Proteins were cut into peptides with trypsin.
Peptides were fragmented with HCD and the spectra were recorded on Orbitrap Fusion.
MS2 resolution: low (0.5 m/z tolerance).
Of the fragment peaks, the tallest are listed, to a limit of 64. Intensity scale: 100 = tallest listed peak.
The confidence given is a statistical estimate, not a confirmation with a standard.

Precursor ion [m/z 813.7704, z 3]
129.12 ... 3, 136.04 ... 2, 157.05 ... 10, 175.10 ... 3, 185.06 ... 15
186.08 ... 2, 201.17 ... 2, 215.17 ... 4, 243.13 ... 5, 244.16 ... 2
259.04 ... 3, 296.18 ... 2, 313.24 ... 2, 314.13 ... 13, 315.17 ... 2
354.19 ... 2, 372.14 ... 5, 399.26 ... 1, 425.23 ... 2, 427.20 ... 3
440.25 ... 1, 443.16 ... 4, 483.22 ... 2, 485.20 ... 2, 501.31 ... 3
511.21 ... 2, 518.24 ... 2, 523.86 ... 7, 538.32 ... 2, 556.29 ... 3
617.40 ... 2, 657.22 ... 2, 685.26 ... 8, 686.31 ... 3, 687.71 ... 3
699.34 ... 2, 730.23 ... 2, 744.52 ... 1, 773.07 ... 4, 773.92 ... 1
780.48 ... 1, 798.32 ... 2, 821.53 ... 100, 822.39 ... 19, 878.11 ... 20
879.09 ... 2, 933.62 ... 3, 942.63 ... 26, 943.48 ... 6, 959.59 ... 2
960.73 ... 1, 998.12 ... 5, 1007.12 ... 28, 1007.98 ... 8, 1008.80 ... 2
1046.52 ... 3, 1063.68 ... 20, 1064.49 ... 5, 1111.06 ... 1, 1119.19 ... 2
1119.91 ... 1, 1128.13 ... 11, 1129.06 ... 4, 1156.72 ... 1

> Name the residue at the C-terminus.
Residue: arginine (R).

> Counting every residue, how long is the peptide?
It has 22 residues.

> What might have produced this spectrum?
ALELEEIPGIVNDFRQAIANAR
Probability: 99%
Runners-up: none close

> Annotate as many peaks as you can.
157.05: a2 or y1-18; 175.10: y1; 185.06: b2; 314.13: b3; 372.14: y7^2+; 427.20: b4; 523.86: y9^2+; 538.32: b5-18; 556.29: b5; 685.26: b6; 686.31: b6 13C; 773.07: y14^2+; 798.32: b7; 821.53: y15^2+; 878.11: y16^2+; 942.63: y17^2+; 998.12: y18-18^2+; 1007.12: y18^2+; 1046.52: y9; 1063.68: y19^2+; 1128.13: y20^2+

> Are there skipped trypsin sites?
The peptide has 1, after R15.

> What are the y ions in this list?
y1, y7, y9, y14, y15, y16, y17, y18, y19 and y20.

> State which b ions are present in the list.
b2, b3, b4, b5, b6 and b7.